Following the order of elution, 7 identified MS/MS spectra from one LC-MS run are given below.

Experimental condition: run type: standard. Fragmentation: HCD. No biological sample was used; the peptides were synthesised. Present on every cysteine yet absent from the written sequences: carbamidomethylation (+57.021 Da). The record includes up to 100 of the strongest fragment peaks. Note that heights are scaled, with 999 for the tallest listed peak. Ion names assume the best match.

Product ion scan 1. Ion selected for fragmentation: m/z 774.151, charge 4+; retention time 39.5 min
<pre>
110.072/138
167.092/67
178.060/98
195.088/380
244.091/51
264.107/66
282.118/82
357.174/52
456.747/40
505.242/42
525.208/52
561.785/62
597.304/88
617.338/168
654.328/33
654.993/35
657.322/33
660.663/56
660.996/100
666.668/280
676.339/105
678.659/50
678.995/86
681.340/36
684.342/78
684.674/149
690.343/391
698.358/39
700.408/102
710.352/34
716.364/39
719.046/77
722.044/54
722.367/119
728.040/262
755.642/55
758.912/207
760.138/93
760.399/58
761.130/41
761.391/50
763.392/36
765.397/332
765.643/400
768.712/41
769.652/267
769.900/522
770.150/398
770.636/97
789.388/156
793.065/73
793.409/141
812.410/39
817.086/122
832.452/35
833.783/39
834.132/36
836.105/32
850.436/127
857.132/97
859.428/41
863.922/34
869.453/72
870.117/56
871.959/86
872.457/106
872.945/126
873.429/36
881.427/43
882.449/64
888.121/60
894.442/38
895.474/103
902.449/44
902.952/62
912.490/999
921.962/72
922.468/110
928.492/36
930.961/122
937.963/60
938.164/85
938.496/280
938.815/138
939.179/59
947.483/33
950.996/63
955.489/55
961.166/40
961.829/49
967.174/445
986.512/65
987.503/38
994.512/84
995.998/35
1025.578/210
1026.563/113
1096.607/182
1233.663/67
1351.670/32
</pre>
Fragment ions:
* 700.408 = y6
* 912.490 = y8
* 456.747 = y8(2+)
* 1025.578 = y9
* 1096.607 = y10
* 1233.663 = y11
* 617.338 = y11(2+)
* 758.912 = y14(2+)
* 871.959 = y16(2+)
* 950.996 = y18(2+)
* 986.512 = y19(2+)
* 857.132 = y25(3+)
* 895.474 = y26(3+)
* 938.164 = y27(3+)
* 967.174 = y28(3+)
* 195.088 = b2
* 282.118 = b3
* 525.208 = b5
* 505.242 = b10(2+)
* 561.785 = b11(2+)
* 597.304 = b12(2+)
* 1351.670 = b14
* 676.339 = b14(2+)
* 789.388 = b16(2+)
* 881.427 = b18(2+)
* 930.961 = b19(2+)
* 666.668 = b20(3+)
* 690.343 = b21(3+)
* 728.040 = b22(3+)
* 760.399 = b23(3+)
* 264.107 = b3-H2O
* 921.962 = b19-H2O(2+)
* 167.092 = a2
* 769.652 = precursor-H2O(4+)
* 769.900 = precursor-NH3(4+)
* 244.091 = int(QD)
* 110.072 = Imm-H
* 770.150 = precursor-NH3(4+) M+1
* 872.457 = y16(2+) M+1
* 922.468 = b19-H2O(2+) M+1
Candidates, best first:
1. GHSQDAGSRLLAGTPEPSVHALPDALNNLR (very strong, 99%)
Calculated mass: 3092.5752 Da
Cleavages seen: 16 of 29
Order not fixed by the main ion series: G1-H2, A6-L10, G13-T14, P15-E16, P17-S18, A25-R30

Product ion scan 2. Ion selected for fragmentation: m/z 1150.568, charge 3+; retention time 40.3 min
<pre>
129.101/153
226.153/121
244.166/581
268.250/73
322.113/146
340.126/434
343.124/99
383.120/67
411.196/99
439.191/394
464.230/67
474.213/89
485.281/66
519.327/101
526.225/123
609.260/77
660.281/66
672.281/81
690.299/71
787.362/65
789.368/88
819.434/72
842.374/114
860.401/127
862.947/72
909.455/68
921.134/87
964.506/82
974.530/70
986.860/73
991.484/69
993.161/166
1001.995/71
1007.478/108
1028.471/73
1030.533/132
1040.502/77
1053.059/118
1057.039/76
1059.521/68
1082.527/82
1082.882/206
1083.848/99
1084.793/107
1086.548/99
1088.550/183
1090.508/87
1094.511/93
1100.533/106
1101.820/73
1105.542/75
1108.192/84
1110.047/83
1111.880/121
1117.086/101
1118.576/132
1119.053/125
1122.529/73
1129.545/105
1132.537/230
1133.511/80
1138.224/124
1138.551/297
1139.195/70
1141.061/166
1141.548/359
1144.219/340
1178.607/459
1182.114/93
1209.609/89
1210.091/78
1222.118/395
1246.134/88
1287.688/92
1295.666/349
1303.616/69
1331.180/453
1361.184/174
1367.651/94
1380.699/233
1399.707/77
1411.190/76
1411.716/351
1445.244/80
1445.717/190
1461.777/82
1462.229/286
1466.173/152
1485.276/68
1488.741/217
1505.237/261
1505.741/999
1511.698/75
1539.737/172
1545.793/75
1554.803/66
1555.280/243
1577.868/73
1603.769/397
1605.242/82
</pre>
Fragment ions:
* 244.166 = y2
* 519.327 = y4
* 819.434 = y13(2+)
* 862.947 = y14(2+)
* 1178.607 = y19(2+)
* 1222.118 = y20(2+)
* 1295.666 = y21(2+)
* 1331.180 = y22(2+)
* 1380.699 = y23(2+)
* 1445.244 = y24(2+)
* 1488.741 = y25(2+)
* 1088.550 = y28(3+)
* 474.213 = b5
* 690.299 = b7
* 789.368 = b8
* 860.401 = b9
* 1007.478 = b10
* 1094.511 = b11
* 1466.173 = b26(2+)
* 1539.737 = b27(2+)
* 1603.769 = b28(2+)
* 129.101 = y1-H2O
* 226.153 = y2-H2O
* 1057.039 = y17-H2O(2+)
* 343.124 = b4-H2O
* 672.281 = b7-H2O
* 842.374 = b9-H2O
* 1141.548 = b21-H2O(2+)
Candidates, best first:
1. ADSSLSEVAFSPKEYNSPSFRPEYIEFKPK (strong, 90%)
Calculated mass: 3448.6827 Da
Cleavages seen: 13 of 29
Order not fixed by the main ion series: A1-D2, S3-L5, P12-N16, P18-E26, P29-K30

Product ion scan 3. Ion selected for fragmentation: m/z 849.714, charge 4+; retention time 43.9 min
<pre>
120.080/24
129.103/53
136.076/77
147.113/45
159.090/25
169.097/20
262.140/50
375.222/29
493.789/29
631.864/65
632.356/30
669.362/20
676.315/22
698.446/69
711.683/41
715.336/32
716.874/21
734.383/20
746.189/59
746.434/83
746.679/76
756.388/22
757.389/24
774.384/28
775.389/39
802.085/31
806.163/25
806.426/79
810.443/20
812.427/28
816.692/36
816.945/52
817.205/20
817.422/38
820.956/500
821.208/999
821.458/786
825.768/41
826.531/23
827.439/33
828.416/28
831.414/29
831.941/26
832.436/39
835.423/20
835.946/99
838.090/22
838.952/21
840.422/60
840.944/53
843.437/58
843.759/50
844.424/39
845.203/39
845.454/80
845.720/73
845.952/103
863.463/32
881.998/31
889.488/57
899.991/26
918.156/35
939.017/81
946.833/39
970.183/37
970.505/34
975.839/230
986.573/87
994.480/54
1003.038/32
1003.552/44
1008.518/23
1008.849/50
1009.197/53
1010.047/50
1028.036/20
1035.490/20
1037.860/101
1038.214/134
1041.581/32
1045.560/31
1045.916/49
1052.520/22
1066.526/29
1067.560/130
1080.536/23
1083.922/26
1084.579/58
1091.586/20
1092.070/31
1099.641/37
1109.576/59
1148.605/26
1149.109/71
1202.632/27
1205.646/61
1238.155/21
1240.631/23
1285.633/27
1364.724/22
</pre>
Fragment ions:
* 147.113 = y1
* 262.140 = y2
* 375.222 = y3
* 698.446 = y6
* 826.531 = y7
* 986.573 = y8
* 493.789 = y8(2+)
* 1099.641 = y9
* 631.864 = y10(2+)
* 820.956 = y29(4+)
* 889.488 = b17(2+)
* 939.017 = b18(2+)
* 1003.038 = b19(2+)
* 1067.560 = b20(2+)
* 1149.109 = b21(2+)
* 1205.646 = b22(2+)
* 1285.633 = b23(2+)
* 970.183 = b26(3+)
* 1045.560 = b28(3+)
* 1083.922 = b29(3+)
* 129.103 = y1-H2O
* 1008.518 = b10-H2O
* 845.203 = precursor-H2O(4+)
* 845.454 = precursor-NH3(4+)
* 136.076 = Imm-Y
* 821.208 = y29(4+) M+1
* 821.458 = y29(4+) M+2
Candidates, best first:
1. DPSDIRLAGTLQSRPAVVQEYICKPLLIDK (strong, 90%)
Calculated mass: 3394.8283 Da
Cleavages seen: 13 of 29
Order not fixed by the main ion series: P2-V17, P25-L26

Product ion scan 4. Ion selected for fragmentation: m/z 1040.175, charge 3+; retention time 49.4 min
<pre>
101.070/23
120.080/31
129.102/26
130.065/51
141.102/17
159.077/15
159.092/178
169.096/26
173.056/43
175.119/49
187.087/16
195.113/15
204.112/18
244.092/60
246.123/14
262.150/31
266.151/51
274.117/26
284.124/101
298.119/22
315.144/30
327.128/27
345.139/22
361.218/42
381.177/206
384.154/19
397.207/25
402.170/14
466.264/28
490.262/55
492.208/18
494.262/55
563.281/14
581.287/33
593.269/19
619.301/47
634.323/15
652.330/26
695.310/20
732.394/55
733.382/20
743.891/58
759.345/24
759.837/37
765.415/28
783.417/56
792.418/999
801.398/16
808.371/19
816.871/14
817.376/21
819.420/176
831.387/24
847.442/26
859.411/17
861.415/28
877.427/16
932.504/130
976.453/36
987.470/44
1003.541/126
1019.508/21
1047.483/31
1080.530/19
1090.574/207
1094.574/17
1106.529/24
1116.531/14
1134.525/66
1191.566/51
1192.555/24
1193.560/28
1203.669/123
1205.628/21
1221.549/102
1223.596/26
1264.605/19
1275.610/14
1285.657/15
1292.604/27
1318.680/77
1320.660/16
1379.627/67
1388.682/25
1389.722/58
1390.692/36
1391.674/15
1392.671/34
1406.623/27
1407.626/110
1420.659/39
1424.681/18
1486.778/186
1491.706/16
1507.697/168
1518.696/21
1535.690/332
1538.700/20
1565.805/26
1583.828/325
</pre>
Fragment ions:
* 175.119 = y1
* 262.150 = y2
* 361.218 = y3
* 490.262 = y4
* 619.301 = y5
* 732.394 = y6
* 819.420 = y7
* 932.504 = y8
* 1003.541 = y9
* 1090.574 = y10
* 1203.669 = y11
* 1318.680 = y12
* 1389.722 = y13
* 1486.778 = y14
* 743.891 = y14(2+)
* 1583.828 = y15
* 792.418 = y15(2+)
* 1285.657 = y24(2+)
* 173.056 = b2
* 244.092 = b3
* 345.139 = b4
* 861.415 = b9
* 976.453 = b10
* 1047.483 = b11
* 1134.525 = b12
* 1221.549 = b13
* 1407.626 = b14
* 1535.690 = b15
* 816.871 = b16(2+)
* 801.398 = y7-H2O
* 1565.805 = y15-H2O
* 783.417 = y15-H2O(2+)
* 847.442 = y16-H2O(2+)
* 327.128 = b4-H2O
* 384.154 = b5-H2O
* 695.310 = b14-H2O(2+)
* 759.345 = b15-H2O(2+)
* 759.837 = b15-NH3(2+)
* 808.371 = b16-NH3(2+)
* 1420.659 = b28-NH3(2+)
* 1106.529 = a12
* 1193.560 = a13
* 1379.627 = a14
* 1507.697 = a15
* 141.102 = int(PA-CO)
* 159.077 = int(TG)
* 169.096 = int(PA)
* 195.113 = int(PP)
* 246.123 = int(SW-CO)
* 266.151 = int(PPA)
* 274.117 = int(SW)
* 284.124 = int(PAD)
* 315.144 = int(WQ)
* 381.177 = int(PPAD)
* 397.207 = int(PADL)
* 494.262 = int(PPADL)
* 101.070 = Imm-Q
* 120.080 = Imm-F
* 159.092 = Imm-W
* 817.376 = b16(2+) M+1
Candidates, best first:
1. DGATGFGVRDASSWQPPADLSALSLEEVSR (very strong, 99%)
Calculated mass: 3117.5003 Da
Cleavages seen: 25 of 29
Order not fixed by the main ion series: D1-G2, G5-F6, G7-R9

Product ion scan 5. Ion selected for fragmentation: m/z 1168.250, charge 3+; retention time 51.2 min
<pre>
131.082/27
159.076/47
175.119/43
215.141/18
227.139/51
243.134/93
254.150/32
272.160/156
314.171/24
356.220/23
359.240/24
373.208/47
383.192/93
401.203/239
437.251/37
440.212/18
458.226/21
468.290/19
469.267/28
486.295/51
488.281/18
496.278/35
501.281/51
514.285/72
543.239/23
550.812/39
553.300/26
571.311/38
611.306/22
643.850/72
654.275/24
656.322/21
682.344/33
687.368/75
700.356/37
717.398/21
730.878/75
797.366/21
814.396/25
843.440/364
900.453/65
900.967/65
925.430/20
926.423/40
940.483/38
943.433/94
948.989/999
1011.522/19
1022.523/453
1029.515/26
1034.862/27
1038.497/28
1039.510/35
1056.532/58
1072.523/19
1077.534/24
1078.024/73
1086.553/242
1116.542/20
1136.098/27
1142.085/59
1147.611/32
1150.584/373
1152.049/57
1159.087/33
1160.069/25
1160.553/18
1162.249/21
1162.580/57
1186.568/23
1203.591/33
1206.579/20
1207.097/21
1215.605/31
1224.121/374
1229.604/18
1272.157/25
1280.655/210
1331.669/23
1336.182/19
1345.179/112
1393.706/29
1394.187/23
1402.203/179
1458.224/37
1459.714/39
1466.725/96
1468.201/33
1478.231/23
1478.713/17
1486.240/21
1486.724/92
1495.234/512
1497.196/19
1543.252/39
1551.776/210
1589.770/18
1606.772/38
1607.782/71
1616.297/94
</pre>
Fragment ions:
* 175.119 = y1
* 359.240 = y3
* 488.281 = y4
* 717.398 = y6
* 437.251 = y7(2+)
* 501.281 = y8(2+)
* 550.812 = y9(2+)
* 643.850 = y10(2+)
* 687.368 = y11(2+)
* 730.878 = y12(2+)
* 843.440 = y14(2+)
* 900.453 = y15(2+)
* 948.989 = y16(2+)
* 1022.523 = y17(2+)
* 1086.553 = y18(2+)
* 1150.584 = y19(2+)
* 1224.121 = y20(2+)
* 1280.655 = y21(2+)
* 1345.179 = y22(2+)
* 1402.203 = y23(2+)
* 1466.725 = y24(2+)
* 1495.234 = y25(2+)
* 1551.776 = y26(2+)
* 1616.297 = y27(2+)
* 159.076 = b2
* 272.160 = b3
* 401.203 = b4
* 514.285 = b5
* 571.311 = b6
* 700.356 = b7
* 814.396 = b8
* 943.433 = b9
* 1056.532 = b10
* 1203.591 = b11
* 1331.669 = b12
* 1459.714 = b13
* 1606.772 = b14
* 940.483 = y16-NH3(2+)
* 1077.534 = y18-H2O(2+)
* 1078.024 = y18-NH3(2+)
* 1142.085 = y19-NH3(2+)
* 1215.605 = y20-NH3(2+)
* 1272.157 = y21-NH3(2+)
* 1336.182 = y22-H2O(2+)
* 1458.224 = y24-NH3(2+)
* 1486.240 = y25-H2O(2+)
* 1486.724 = y25-NH3(2+)
* 1543.252 = y26-NH3(2+)
* 1607.782 = y27-NH3(2+)
* 254.150 = b3-H2O
* 383.192 = b4-H2O
* 496.278 = b5-H2O
* 553.300 = b6-H2O
* 682.344 = b7-H2O
* 797.366 = b8-NH3
* 925.430 = b9-H2O
* 926.423 = b9-NH3
* 1038.497 = b10-H2O
* 1039.510 = b10-NH3
* 1186.568 = b11-NH3
* 1589.770 = b14-NH3
* 131.082 = a2
* 373.208 = a4
* 486.295 = a5
* 1162.249 = precursor-H2O(3+)
* 1162.580 = precursor-NH3(3+)
* 215.141 = int(LE-CO)
* 243.134 = int(LE)
* 314.171 = int(ALE)
* 356.220 = int(LEL)
Candidates, best first:
1. SALELGENELFQQFPNPQSSWVQRTQEALR (very strong, 99%)
Calculated mass: 3501.7277 Da
Cleavages seen: 25 of 29
Order not fixed by the main ion series: S1-A2, P17-Q18, T25-Q26, A28-L29

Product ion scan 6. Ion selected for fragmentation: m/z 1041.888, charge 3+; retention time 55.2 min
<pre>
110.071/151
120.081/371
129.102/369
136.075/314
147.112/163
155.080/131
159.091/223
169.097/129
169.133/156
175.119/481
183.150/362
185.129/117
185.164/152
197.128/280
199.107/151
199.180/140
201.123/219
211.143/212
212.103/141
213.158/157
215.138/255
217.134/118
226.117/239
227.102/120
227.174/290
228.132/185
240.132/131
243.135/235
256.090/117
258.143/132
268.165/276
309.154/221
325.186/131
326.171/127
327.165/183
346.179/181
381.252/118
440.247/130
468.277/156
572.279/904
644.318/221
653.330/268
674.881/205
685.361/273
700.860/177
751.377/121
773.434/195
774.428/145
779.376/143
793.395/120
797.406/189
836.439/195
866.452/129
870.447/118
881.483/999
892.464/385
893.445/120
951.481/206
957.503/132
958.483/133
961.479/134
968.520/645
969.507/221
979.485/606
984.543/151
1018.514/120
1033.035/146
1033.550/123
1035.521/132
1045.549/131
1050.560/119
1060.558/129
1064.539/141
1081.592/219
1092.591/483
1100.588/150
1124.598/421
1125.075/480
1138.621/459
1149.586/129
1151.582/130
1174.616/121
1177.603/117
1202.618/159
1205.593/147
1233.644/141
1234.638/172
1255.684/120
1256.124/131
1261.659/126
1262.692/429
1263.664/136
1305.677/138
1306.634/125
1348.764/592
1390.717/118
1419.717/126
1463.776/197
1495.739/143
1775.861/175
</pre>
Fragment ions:
* 175.119 = y1
* 346.179 = y4
* 572.279 = y6
* 685.361 = y7
* 881.483 = y9
* 968.520 = y10
* 1081.592 = y11
* 1138.621 = y12
* 1348.764 = y14
* 674.881 = y14(2+)
* 1463.776 = y15
* 779.376 = b7
* 892.464 = b8
* 979.485 = b9
* 653.330 = b12(2+)
* 1775.861 = b16
* 951.481 = y10-NH3
* 961.479 = b9-H2O
* 644.318 = b12-H2O(2+)
* 700.860 = b13-H2O(2+)
* 751.377 = a7
* 240.132 = int(GLS-H2O)
* 258.143 = int(GLS)
* 268.165 = int(PLG)
* 309.154 = int(PQT-H2O)
* 326.171 = int(DPL)
* 327.165 = int(PQT)
* 381.252 = int(PLGL)
* 120.081 = Imm-F
Candidates, best first:
1. SSETRAFLSPQTLLEDPLGLSPVLPEGGGR (strong, 90%)
Calculated mass: 3122.6248 Da
Cleavages seen: 14 of 29
Order not fixed by the main ion series: S1-F7, P10-T12, L13-E15, P17-L18, P22-V23, P25-E26

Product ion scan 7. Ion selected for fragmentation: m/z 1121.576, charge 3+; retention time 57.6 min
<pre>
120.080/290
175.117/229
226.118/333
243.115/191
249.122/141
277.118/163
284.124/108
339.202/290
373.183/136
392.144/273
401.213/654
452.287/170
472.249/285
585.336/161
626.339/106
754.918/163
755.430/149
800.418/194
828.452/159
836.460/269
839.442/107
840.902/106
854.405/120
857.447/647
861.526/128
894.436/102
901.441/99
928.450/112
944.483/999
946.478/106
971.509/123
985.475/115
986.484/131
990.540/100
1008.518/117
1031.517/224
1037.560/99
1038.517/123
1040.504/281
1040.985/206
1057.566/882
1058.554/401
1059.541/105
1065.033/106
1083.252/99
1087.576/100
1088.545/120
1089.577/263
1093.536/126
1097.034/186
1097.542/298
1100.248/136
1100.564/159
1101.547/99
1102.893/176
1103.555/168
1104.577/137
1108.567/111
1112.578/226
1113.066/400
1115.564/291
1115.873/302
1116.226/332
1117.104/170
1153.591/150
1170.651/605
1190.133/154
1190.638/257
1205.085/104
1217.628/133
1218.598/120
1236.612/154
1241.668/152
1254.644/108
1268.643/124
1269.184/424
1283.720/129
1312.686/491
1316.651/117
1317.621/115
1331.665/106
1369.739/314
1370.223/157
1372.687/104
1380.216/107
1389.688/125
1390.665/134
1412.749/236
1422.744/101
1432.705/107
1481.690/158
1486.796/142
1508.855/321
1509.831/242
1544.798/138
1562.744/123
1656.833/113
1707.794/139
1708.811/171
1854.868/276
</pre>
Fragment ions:
* 175.117 = y1
* 401.213 = y3
* 472.249 = y4
* 585.336 = y5
* 800.418 = y7
* 857.447 = y8
* 944.483 = y9
* 1057.566 = y10
* 1170.651 = y11
* 1283.720 = y12
* 1508.855 = y14
* 754.918 = y14(2+)
* 828.452 = y15(2+)
* 1037.560 = y18(2+)
* 1190.133 = y21(2+)
* 1269.184 = y23(2+)
* 1312.686 = y24(2+)
* 1412.749 = y26(2+)
* 277.118 = b2
* 392.144 = b3
* 1707.794 = b15
* 854.405 = b15(2+)
* 1854.868 = b16
* 1040.504 = b18(2+)
* 1097.034 = b19(2+)
* 1153.591 = b20(2+)
* 1389.688 = b25(2+)
* 839.442 = y8-H2O
* 1316.651 = b24-H2O(2+)
* 249.122 = a2
* 1115.564 = precursor-H2O(3+)
* 226.118 = int(PQ)
* 339.202 = int(PQI)
* 373.183 = int(FPQ)
* 452.287 = int(PQII)
* 120.080 = Imm-F
* 1097.542 = b19(2+) M+1
* 1190.638 = y21(2+) M+1
* 1708.811 = b15 M+1
Candidates, best first:
1. FEDFSLSGTFGTRYVFPQIILSGSQLAPER (very strong, 99%)
Calculated mass: 3361.6983 Da
Cleavages seen: 19 of 29
Order not fixed by the main ion series: F1-E2, S5-L6, G8-T9, F10-T12, R13-V15, P17-Q18, S24-Q25, P28-E29